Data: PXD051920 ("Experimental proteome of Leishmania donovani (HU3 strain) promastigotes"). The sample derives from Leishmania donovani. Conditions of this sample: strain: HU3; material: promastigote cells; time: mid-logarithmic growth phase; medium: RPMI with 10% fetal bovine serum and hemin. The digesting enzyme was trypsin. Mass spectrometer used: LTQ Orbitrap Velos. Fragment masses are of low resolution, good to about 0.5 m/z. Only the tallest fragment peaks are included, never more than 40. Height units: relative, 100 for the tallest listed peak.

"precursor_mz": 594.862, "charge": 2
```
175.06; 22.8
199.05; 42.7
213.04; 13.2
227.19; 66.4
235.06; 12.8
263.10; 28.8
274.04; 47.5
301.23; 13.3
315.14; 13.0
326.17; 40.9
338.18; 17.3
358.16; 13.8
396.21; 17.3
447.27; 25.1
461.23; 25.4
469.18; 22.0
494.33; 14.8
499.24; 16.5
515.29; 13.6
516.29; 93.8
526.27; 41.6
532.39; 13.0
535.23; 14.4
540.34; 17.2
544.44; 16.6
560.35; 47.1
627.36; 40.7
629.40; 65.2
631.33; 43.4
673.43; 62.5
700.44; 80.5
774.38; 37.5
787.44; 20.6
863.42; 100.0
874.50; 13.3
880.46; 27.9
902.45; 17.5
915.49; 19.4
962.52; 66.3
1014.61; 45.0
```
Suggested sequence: ILVYALNQVR
Conf.: 99%
Mods: none; Cleavages seen: 8 of 9; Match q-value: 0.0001; Protein: Rhodanese-like domain containing protein, putative (CGC20_7780, A0A3Q8I7K7); Residues: 84-93; Taxon: Leishmania donovani
Peak assignments: [(175.06, "y1"), (199.05, "a2"), (227.19, "b2"), (274.04, "y2"), (315.14, "y5(2+)"), (326.17, "b3"), (461.23, "a4"), (499.24, "y4-NH3"), (516.29, "y4"), (560.35, "b5"), (629.40, "y5"), (673.43, "b6"), (700.44, "y6"), (787.44, "b7"), (863.42, "y7"), (915.49, "b8"), (962.52, "y8"), (1014.61, "b9")]